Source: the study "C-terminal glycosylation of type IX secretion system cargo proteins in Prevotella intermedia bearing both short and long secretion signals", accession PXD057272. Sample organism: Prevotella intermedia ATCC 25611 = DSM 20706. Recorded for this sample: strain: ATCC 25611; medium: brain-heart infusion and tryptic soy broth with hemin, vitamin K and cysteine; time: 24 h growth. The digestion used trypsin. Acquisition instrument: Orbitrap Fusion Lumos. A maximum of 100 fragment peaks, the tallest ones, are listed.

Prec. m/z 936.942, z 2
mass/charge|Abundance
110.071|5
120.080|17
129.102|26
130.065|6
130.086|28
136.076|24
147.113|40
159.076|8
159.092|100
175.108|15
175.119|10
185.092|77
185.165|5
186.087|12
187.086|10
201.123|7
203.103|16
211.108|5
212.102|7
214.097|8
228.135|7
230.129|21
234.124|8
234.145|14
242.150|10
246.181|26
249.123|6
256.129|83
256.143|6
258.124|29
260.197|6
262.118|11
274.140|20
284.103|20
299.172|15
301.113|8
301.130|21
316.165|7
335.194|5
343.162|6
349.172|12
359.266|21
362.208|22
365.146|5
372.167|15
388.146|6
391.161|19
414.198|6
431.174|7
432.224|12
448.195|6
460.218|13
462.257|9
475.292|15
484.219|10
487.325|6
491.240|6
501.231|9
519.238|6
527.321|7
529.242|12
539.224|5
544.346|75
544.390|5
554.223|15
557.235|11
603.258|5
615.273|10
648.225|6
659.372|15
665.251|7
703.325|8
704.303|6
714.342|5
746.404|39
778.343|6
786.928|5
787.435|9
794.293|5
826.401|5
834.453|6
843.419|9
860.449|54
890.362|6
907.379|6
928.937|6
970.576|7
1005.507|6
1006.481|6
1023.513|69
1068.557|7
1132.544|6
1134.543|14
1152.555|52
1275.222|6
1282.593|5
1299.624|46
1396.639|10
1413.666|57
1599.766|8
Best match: TTAWNFEYNSDGQLVK
Reliability: 99%
Elemental formula: C84H121N21O28; Calculated mass: 1871.8690 Da; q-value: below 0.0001; Precursor neutral mass: 1871.869 Da; Residues the ladder does not order: none
Peak annotations: F immonium at 120.080 | y1-H2O at 129.102 | y1-NH3 at 130.086 | Y immonium at 136.076 | y1 at 147.113 | W immonium at 159.092 | a2 at 175.108 | b2-H2O at 185.092 | int GQ at 186.087 | b2 at 203.103 | int AW-CO at 230.129 | int NF-CO at 234.124 | int QL at 242.150 | y2 at 246.181 | b3-H2O at 256.129 | int AW at 258.124 | int NF at 262.118 | b3 at 274.140 | int GQL at 299.172 | int DGQ at 301.113 | int WN at 301.130 | y3 at 359.266 | int YNS at 365.146 | int AWN at 372.167 | int SDGQ at 388.146 | int NFE at 391.161 | int DGQL at 414.198 | a4 at 432.224 | int WNF at 448.195 | b4 at 460.218 | y4 at 487.325 | int AWNF at 519.238 | y5-NH3 at 527.321 | y5 at 544.346 | int NFEY at 554.223 | b5-NH3 at 557.235 | y6 at 659.372 | b6-H2O at 703.325 | b6-NH3 at 704.303 | y7 at 746.404 | y8-NH3 at 843.419 | y8 at 860.449 | y9-H2O at 1005.507 | y9-NH3 at 1006.481 | y9 at 1023.513 | y10-H2O at 1134.543 | y10 at 1152.555 | y11-NH3 at 1282.593 | y11 at 1299.624 | y12-NH3 at 1396.639 | y12 at 1413.666